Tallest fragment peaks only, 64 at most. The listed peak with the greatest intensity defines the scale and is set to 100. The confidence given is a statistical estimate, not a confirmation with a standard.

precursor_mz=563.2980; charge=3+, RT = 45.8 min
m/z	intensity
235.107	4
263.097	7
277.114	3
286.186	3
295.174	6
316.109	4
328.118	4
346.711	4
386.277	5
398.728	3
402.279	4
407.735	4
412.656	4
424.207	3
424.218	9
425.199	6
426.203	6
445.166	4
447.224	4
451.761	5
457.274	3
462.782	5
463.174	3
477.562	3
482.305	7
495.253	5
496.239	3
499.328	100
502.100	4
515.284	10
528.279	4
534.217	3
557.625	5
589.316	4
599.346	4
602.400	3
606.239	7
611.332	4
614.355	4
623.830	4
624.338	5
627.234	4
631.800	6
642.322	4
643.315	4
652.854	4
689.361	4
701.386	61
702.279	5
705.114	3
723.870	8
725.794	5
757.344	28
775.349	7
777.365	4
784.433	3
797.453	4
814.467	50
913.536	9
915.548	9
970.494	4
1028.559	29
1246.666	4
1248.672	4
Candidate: QIAEAFDVLSDPVKR
Assignment confidence: secure
Elemental formula: C75H122N20O24 | Intensity explained: 70% | Bond coverage: 9 of 14 | Neutral mass: 1686.872 Da
Ion assignments: 402.279 is y(3), 499.328 is y(4), 614.355 is y(5), 701.386 is y(6), 814.467 is y(7), 407.735 is y(7)²⁺, 913.536 is y(8), 457.274 is y(8)²⁺, 1028.559 is y(9), 1246.666 is y(11), 623.830 is y(11)²⁺, 723.870 is y(13)²⁺, 775.349 is b(7), 286.186 is y(2)-NH3, 482.305 is y(4)-NH3, 398.728 is y(7)-H2O²⁺, 295.174 is b(3)-H2O, 424.218 is b(4)-H2O, 425.199 is b(4)-NH3, 495.253 is b(5)-H2O, 496.239 is b(5)-NH3, 642.322 is b(6)-H2O, 757.344 is b(7)-H2O, 557.625 is parent-NH3³⁺, 235.107 is int(FD-CO), 263.097 is int(FD), 463.174 is int(EAFD)

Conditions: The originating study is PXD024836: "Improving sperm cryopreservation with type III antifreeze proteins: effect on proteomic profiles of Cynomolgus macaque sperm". The sample: organism: Macaca fascicularis; material: sperm. The digesting enzyme was trypsin. Acquisition was done on timsTOF Pro.